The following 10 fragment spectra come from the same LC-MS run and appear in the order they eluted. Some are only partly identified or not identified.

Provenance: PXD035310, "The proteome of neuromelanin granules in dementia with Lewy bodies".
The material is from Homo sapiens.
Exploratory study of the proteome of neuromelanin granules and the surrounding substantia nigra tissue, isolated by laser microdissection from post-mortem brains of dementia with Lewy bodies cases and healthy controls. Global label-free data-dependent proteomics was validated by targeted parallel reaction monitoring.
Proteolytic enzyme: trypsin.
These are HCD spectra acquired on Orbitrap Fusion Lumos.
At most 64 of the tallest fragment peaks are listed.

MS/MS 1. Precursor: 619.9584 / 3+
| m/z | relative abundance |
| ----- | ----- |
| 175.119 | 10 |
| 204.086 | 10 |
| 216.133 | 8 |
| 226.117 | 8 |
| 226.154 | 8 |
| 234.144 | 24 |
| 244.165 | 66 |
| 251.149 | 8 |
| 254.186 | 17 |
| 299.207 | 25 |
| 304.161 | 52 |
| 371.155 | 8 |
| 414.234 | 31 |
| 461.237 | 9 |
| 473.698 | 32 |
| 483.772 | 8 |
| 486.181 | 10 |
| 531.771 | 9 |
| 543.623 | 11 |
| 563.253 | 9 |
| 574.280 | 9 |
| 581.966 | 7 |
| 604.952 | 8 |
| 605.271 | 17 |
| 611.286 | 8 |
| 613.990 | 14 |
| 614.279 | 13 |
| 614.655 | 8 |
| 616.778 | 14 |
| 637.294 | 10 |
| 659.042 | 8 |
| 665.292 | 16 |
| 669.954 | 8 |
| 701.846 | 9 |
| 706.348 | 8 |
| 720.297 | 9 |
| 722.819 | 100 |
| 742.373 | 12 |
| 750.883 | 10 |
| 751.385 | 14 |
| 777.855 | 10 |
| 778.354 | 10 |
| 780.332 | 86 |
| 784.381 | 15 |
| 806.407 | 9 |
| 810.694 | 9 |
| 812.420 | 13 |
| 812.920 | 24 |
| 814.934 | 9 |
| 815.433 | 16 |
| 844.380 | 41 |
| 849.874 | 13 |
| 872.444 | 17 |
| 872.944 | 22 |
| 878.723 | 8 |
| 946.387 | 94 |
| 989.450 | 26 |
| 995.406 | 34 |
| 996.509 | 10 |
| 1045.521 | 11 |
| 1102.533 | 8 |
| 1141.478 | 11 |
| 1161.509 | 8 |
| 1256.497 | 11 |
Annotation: y1 (175.119), internal SK (216.133), internal KP (226.154), b2 (299.207), y2 (304.161), internal PDAS (371.155), b3 (414.234), y7 2+ (473.698), y14 3+ (563.253), y4 (605.271), parent-NH3 3+ (614.279), y10 2+ (616.778), y11-H2O 2+ (665.292), y5 (720.297), y12 2+ (722.819), b13 2+ (777.855), b13 2+ isotope (778.354), y13 2+ (780.332), b7 (784.381), y14 2+ (844.380), y7 (946.387), y9 (1161.509)
Ranking:
* [Carbamidomethyl]-IKDPDASKPEDWDER: 80%
* another sequence or form: 20%

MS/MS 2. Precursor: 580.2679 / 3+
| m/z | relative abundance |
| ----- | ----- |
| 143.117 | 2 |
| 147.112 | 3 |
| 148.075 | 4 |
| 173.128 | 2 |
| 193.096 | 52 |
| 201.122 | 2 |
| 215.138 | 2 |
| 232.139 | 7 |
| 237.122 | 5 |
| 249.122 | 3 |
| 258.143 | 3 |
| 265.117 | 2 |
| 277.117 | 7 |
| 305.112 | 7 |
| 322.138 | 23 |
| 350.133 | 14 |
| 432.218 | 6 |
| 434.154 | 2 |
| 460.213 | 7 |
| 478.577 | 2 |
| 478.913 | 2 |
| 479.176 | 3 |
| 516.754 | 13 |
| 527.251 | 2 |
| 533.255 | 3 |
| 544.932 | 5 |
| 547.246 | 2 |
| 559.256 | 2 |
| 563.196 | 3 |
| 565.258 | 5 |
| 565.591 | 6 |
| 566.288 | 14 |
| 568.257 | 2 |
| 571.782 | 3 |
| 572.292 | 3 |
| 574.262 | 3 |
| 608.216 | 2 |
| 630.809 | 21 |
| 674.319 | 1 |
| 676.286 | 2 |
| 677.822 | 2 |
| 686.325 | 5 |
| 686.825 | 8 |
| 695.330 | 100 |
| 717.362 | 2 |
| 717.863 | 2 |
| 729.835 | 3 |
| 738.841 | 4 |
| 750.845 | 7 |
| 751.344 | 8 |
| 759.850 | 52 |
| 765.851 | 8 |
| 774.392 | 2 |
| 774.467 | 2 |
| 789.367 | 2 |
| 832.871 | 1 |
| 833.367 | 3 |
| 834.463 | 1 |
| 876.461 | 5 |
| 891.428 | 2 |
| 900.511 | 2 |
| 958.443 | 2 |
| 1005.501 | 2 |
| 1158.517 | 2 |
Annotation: internal LS-CO (173.128), a1 (193.096), internal LS (201.122), y2 (232.139), y5-H2O 2+ (265.117), a2 (322.138), b2 (350.133), y4 (432.218), y8 2+ (460.213), b3 (479.176), y9 2+ (516.754), y5 (547.246), y10 2+ (566.288), parent-H2O 3+ (574.262), b4 (608.216), y11 2+ (630.809), y6 (676.286), y12-H2O 2+ (686.325), y12-H2O 2+ isotope (686.825), y12 2+ (695.330), y13-H2O 2+ (750.845), y13-NH3 2+ (751.344), y13 2+ (759.850)
Ranking:
* [Carbamidomethyl]-YEEEVLSREDAEGR: 85%
* another sequence or form: 15%
Calculated monoisotopic mass: 1737.7806 Da
Precursor mass error: +0.7 ppm
Backbone bonds with an ion: 10 of 13

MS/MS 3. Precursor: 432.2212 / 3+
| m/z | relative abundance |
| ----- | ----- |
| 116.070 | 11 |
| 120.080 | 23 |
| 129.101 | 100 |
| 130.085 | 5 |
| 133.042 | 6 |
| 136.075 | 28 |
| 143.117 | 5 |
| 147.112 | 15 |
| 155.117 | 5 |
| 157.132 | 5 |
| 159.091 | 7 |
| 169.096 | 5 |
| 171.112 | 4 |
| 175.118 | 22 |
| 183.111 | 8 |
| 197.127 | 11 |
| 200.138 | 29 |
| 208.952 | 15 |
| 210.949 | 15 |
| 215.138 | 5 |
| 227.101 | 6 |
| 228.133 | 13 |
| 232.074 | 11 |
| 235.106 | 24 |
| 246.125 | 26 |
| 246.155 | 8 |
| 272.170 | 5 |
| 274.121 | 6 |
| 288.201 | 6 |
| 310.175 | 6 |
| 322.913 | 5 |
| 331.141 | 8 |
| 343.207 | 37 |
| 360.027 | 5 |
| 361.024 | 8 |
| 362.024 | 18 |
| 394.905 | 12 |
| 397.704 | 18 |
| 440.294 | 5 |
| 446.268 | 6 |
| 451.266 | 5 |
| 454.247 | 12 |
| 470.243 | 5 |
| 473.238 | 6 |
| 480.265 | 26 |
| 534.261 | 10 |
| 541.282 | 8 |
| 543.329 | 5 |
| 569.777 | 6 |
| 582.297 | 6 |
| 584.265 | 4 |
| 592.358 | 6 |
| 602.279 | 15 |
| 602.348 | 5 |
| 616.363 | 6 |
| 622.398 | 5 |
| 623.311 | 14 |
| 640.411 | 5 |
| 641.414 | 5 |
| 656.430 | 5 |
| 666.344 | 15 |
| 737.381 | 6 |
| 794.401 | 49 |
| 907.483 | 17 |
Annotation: a1 (129.101), imm C(cam) (133.042), internal IG-CO (143.117), imm W (159.091), internal PA (169.096), internal IG (171.112), y1 (175.118), a2 (200.138), b2 (228.133), internal AC[Carbamidomethyl] (232.074), internal C[Carbamidomethyl]I-CO (246.125), y2 (246.155), internal C[Carbamidomethyl]I (274.121), internal C[Carbamidomethyl]IG (331.141), y3 (343.207), y7 2+ (397.704), y8 2+ (454.247), y4 (480.265), y9 2+ (534.261), y10 2+ (569.777), y5 (666.344), y6 (737.381), y7 (794.401), y8 (907.483)
Ranking:
* [Carbamidomethyl]-VAC[Carbamidomethyl]IGAWHPAR: 85%
* another sequence or form: 15%
Calculated monoisotopic mass: 1293.6401 Da
Precursor mass error: +1.3 ppm
Backbone bonds with an ion: 10 of 10

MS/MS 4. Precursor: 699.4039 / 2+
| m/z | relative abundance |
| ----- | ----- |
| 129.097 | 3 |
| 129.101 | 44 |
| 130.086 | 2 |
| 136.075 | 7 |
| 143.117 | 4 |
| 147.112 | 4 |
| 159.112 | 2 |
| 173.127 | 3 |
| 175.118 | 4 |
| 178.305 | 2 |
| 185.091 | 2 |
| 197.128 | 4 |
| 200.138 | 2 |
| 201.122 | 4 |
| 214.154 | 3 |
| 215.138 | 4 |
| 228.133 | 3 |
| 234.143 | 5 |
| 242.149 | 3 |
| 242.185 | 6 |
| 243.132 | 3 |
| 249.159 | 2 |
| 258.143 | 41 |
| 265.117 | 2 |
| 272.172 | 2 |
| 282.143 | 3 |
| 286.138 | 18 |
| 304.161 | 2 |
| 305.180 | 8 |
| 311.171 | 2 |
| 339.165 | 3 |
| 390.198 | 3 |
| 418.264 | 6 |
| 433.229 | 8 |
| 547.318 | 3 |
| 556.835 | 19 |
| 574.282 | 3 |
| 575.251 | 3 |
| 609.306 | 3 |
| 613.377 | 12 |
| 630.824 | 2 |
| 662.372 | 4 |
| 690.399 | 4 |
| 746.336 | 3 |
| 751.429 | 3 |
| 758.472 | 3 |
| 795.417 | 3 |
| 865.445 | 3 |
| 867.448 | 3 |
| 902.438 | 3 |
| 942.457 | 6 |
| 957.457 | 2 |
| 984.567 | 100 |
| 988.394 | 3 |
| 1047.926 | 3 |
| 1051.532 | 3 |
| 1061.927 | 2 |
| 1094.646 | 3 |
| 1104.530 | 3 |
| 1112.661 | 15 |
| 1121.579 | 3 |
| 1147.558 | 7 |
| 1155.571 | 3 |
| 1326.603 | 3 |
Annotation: y1-H2O (129.101), y1-NH3 (130.086), y1 (147.112), internal NL-CO (200.138), internal NL (228.133), y2 (234.143), internal LK (242.185), a2 (258.143), b2 (286.138), y3 (305.180), y4 (418.264), b9 2+ (547.318), y10 2+ (556.835), y11 2+ (613.377), parent-H2O 2+ (690.399), y7 (758.472), b7 (867.448), y9 (984.567), y10-H2O (1094.646), y10 (1112.661)
Ranking:
* [Carbamidomethyl]-DLKPENLLLASK: 80%
* D[Carbamidomethyl]LKPENLLLASK: 10%

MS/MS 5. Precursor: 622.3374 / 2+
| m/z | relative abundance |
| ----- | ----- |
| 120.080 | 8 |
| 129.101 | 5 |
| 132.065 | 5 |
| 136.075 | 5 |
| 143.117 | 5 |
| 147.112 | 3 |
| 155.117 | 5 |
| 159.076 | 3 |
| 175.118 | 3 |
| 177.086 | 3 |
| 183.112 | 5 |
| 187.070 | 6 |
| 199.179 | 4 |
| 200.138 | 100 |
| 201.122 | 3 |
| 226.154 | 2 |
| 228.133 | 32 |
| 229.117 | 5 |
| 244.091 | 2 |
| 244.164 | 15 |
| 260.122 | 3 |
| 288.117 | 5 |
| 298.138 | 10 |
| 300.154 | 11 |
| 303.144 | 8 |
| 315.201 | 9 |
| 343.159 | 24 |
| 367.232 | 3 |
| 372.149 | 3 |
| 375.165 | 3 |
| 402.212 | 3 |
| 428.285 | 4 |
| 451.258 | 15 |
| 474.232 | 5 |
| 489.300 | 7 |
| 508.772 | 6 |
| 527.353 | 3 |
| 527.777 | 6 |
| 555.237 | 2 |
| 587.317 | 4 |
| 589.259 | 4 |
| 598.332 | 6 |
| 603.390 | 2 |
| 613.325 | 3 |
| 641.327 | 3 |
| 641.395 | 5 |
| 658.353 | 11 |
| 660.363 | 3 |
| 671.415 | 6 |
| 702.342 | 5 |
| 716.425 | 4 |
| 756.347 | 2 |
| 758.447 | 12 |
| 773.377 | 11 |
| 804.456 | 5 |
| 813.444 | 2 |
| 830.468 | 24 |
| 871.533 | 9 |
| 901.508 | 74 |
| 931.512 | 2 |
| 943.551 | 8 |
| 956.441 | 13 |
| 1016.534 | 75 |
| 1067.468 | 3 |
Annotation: y1-H2O (129.101), imm Y (136.075), y1 (147.112), a2 (200.138), internal LD-CO (201.122), y2-H2O (226.154), b2 (228.133), internal LD (229.117), y2 (244.164), y3 (315.201), b3 (343.159), internal PYN (375.165), y4 (428.285), y8 2+ (451.258), internal PYNV (474.232), y9 2+ (508.772), y5 (527.353), internal PYNVL (587.317), parent-H2O 2+ (613.325), y6 (641.395), internal PYNVLA (658.353), y7 (804.456), y8 (901.508), y9 (1016.534)
Ranking:
* [Carbamidomethyl]-GLDPYNVLAPK: 60%
* another sequence or form: 40%

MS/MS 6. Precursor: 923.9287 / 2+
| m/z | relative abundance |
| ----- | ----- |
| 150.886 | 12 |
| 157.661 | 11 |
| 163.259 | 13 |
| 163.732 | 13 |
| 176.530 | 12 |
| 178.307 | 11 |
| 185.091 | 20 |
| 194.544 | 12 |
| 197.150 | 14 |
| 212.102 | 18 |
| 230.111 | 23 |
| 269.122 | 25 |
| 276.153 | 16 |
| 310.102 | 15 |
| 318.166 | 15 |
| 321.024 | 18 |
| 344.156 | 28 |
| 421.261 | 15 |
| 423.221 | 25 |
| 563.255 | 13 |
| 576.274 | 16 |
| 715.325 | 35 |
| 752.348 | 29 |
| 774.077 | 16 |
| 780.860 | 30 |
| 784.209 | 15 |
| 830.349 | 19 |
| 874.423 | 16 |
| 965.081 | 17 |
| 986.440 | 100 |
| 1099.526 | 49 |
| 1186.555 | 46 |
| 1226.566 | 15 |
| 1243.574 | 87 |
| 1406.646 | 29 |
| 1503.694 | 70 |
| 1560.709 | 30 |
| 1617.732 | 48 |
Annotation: nothing assigned
Ranking: unidentified

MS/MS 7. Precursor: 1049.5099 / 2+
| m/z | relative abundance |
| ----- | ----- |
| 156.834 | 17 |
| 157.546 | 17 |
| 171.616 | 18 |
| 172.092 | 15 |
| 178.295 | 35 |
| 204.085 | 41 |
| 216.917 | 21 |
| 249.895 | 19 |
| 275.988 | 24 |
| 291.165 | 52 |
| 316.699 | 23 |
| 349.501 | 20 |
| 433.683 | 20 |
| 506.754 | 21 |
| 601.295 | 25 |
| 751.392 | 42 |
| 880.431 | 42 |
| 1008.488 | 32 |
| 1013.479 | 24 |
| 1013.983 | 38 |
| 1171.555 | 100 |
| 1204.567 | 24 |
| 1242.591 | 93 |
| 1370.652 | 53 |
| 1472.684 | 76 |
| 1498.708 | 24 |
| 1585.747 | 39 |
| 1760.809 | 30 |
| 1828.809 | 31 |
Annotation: y2 (291.165), y6 (751.392), y7 (880.431), y8 (1008.488), y9 (1171.555), y10 (1242.591), y11 (1370.652), y12 (1498.708), y13 (1585.747), y15 (1828.809)
Ranking:
* GIVDQSQQAYQEAFEISK[Carbamidomethyl]: 40%
* GIVDQSQQAYQEAFE[Carbamidomethyl]ISK: 15%
* another sequence or form: 45%

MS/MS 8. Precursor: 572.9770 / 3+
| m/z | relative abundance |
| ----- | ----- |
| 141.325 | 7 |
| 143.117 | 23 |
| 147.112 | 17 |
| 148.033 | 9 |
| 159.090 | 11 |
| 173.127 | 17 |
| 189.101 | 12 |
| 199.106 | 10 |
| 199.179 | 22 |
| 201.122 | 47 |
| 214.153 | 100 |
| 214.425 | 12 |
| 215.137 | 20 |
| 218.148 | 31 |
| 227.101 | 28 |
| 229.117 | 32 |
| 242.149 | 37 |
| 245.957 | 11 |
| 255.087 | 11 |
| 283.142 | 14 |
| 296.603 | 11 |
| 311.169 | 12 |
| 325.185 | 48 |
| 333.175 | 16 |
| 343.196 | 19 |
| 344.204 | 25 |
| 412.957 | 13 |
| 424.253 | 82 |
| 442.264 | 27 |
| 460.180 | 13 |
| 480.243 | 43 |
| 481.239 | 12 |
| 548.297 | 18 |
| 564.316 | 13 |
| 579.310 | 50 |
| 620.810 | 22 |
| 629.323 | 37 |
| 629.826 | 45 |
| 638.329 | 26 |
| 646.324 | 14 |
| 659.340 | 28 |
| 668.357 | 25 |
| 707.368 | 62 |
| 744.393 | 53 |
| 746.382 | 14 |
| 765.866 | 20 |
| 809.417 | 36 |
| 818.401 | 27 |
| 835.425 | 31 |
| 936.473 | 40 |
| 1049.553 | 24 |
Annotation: y1 (147.112), internal PE-CO (199.106), y2-NH3 (201.122), a2 (214.153), internal LT (215.137), y2 (218.148), internal PE (227.101), b2 (242.149), b3-H2O (325.185), y3 (333.175), b3 (343.196), b4-H2O (424.253), b4 (442.264), y4 (480.243), y5 (579.310), y11-H2O 2+ (629.323), y11-H2O 2+ isotope (629.826), y11 2+ (638.329), b6 (668.357), y6 (707.368), y7-NH3 (818.401), y7 (835.425), y8 (936.473), y9 (1049.553)
Ranking:
* [Carbamidomethyl]-ALTVPELTQQVFDAK: 70%
* another sequence or form: 30%

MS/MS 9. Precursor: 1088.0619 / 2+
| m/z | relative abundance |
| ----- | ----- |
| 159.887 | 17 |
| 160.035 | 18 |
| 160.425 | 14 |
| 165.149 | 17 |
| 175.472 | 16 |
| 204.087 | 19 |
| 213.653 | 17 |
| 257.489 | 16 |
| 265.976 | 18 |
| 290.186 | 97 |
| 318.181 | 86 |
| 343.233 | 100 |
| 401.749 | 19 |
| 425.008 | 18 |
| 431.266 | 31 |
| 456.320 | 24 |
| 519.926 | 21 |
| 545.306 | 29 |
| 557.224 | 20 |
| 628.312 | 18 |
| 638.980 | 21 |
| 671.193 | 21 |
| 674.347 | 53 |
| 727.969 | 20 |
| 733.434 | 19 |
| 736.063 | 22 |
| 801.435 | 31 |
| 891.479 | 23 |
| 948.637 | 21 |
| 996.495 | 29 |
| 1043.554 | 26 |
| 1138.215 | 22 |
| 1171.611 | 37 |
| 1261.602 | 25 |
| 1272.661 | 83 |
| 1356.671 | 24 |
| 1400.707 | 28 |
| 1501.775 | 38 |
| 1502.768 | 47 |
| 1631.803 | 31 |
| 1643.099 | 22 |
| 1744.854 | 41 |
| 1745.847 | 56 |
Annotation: a2 (290.186), b2 (318.181), y3 (343.233), b3 (431.266), y4 (456.320), b4 (545.306), y11-NH3 2+ (628.312), b5 (674.347), y7 (801.435), y9 (1043.554), y10 (1171.611), b10 (1261.602), y11 (1272.661), b11-H2O (1356.671), y12 (1400.707), y13 (1501.775), y13 isotope (1502.768), y15 (1744.854), y15 isotope (1745.847)
Ranking:
* [Carbamidomethyl]-LFLNETQTQEITEDIPVK: 70%
* another sequence or form: 30%

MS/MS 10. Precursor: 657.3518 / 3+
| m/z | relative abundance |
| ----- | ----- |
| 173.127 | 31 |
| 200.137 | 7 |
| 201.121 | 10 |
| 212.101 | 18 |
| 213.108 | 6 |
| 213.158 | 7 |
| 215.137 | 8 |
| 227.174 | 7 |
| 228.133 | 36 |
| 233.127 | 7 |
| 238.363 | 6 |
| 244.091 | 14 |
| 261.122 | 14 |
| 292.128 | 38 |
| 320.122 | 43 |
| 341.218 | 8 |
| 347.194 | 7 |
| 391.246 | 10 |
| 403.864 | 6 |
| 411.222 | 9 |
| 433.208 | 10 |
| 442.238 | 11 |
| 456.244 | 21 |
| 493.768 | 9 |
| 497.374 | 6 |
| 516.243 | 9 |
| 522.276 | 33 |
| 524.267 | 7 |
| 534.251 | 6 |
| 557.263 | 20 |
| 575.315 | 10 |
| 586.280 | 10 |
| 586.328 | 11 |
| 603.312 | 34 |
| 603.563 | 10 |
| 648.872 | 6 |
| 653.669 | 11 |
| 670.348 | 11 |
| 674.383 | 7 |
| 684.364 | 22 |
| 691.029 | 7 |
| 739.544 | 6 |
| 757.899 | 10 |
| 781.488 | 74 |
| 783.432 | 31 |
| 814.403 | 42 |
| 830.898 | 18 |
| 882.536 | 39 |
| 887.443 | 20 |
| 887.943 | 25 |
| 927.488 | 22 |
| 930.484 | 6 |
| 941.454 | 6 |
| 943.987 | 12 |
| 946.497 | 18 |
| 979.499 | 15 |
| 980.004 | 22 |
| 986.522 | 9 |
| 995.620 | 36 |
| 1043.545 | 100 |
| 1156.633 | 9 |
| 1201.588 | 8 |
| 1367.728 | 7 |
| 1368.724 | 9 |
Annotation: a2 (200.137), internal PN (212.101), y4-NH3 2+ (213.108), internal LI (227.174), b2 (228.133), internal PY-CO (233.127), internal PY (261.122), b3 (341.218), internal GLDF (433.208), y4 (442.238), b4 (456.244), y9 2+ (522.276), y5 (557.263), a5 (575.315), b5 (603.312), y6 (670.348), y12 2+ (684.364), y13 2+ (757.899), y7 (783.432), b7 (814.403), b8 (927.488), y8 (946.497), y9 (1043.545), y10 (1156.633), y12 (1367.728), y12 isotope (1368.724)
Ranking:
* [Carbamidomethyl]-LGLDFPNLPYLIDGTHK: 70%
* another sequence or form: 30%